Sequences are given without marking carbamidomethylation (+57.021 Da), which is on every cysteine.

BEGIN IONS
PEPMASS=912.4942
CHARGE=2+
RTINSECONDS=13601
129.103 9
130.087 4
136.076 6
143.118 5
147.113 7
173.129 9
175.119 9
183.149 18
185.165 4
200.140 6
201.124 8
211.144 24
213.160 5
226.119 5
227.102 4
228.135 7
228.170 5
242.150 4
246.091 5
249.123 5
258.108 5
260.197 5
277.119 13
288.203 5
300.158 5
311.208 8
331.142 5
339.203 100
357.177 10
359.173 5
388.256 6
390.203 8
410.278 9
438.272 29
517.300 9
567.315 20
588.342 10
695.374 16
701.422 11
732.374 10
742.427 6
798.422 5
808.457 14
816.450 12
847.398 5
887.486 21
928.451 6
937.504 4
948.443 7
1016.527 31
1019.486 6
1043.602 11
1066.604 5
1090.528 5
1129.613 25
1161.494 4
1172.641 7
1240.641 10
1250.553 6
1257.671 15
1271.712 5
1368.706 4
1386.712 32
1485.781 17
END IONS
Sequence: (+26.02)-LAQVEQLEADLAEQLK
Posterior probability: 0.90
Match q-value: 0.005
Neutral mass: 1822.974 Da
Peak labels:
129.103  y1-H2O
130.087  y1-NH3
147.113  y1
183.149  a2
200.140  internal QV-CO
211.144  b2
228.135  internal QV
242.150  internal QL
258.108  internal EQ
260.197  y2
300.158  internal ADL
311.208  a3
339.203  b3
357.177  internal QVE
388.256  y3
410.278  a4
438.272  b4
517.300  y4
567.315  b5
588.342  y5
695.374  b6
701.422  y6
808.457  b7
816.450  y7
887.486  y8
937.504  b8
1016.527  y9
1129.613  y10
1240.641  y11-NH3
1257.671  y11
1368.706  y12-H2O
1386.712  y12
1485.781  y13

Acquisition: The digesting enzyme was trypsin. Mass spectrometer: Q Exactive. Fragmentation method: HCD.